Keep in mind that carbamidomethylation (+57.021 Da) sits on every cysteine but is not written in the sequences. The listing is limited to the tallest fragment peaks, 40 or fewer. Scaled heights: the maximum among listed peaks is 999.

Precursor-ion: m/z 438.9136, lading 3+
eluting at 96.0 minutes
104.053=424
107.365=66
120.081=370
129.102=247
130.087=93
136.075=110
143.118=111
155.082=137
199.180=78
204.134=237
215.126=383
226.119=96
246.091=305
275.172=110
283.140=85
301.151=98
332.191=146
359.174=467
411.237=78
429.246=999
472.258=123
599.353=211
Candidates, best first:
1) MNLLIMGLPGAGK - 99%
Chemical formula: C58H103N15O15S2
Calculated mass: 1313.7199 Da
Matched intensity: 82%
Bonds covered: 8 of 12
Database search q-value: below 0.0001
Peak labels:
104.053 → immonium M
129.102 → y1-H2O
130.087 → y1-NH3
155.082 → internal PG
204.134 → y2
215.126 → y5^2
226.119 → internal PGA
246.091 → b2
275.172 → y3
283.140 → internal PGAG
332.191 → y4
359.174 → b3
429.246 → y5
472.258 → b4
599.353 → y7

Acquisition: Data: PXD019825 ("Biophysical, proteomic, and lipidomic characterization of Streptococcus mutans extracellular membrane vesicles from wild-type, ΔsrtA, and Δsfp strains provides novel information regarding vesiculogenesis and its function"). The sample derives from Streptococcus mutans serotype C. Sample details: material: cytoplasmic membrane; medium: Terleckyj defined medium; genotype: sfp deletion. Digestion of the proteins employed trypsin. Measured on Q Exactive HF.